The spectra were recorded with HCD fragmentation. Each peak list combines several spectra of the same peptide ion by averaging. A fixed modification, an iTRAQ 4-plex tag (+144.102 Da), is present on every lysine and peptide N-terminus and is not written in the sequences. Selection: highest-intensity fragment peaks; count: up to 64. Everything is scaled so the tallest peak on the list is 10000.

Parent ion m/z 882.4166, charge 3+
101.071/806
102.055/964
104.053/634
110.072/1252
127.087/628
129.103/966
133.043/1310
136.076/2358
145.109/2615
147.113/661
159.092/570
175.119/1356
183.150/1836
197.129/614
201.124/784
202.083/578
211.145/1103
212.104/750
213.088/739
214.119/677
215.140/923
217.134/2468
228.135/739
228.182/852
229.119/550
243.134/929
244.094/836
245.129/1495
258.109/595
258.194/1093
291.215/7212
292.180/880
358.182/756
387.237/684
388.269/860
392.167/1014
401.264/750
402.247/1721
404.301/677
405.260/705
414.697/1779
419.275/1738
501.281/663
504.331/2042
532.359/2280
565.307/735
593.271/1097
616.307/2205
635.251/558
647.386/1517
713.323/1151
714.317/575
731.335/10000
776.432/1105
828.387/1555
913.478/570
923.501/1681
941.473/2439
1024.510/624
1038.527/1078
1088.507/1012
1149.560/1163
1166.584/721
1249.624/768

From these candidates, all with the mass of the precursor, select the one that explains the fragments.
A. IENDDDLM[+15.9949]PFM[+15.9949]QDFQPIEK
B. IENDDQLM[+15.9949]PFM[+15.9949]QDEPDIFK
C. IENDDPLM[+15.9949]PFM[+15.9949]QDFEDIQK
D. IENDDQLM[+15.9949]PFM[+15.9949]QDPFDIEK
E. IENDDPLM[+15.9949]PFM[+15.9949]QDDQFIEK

Answer: C, IENDDPLM[+15.9949]PFM[+15.9949]QDFEDIQK. Matched b and y ions stand at 6 for A, 6 for B, 16 for C, 6 for D and 12 for E.

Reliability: firm
Labelled peaks: 101.071 imm(Q), 102.055 imm(E), 104.053 imm(M), 145.109 whole tag, 183.150 PL-CO internal, 201.124 DI-CO internal, 211.145 PL internal, 213.088 DP internal, 217.134 PF-CO internal, 229.119 DI internal, 244.094 EN internal, 245.129 PF internal, 258.194 b1, 291.215 y1, 358.182 PLM[+15.9949] internal, 387.237 b2, 392.167 M[+15.9949]PF internal, 401.264 y2-H2O, 402.247 y2-NH3, 419.275 y2, 501.281 b3, 532.359 y3, 616.307 b4, 635.251 PFM[+15.9949]QD internal, 647.386 y4, 713.323 b5-H2O, 714.317 b5-H2O isotope, 731.335 b5, 776.432 y5, 828.387 b6, 913.478 a7, 923.501 y6, 941.473 b7, 1024.510 b8-CH4SO, 1038.527 y7, 1088.507 b8, 1149.560 y8-NH3, 1166.584 y8, 1249.624 y9-CH4SO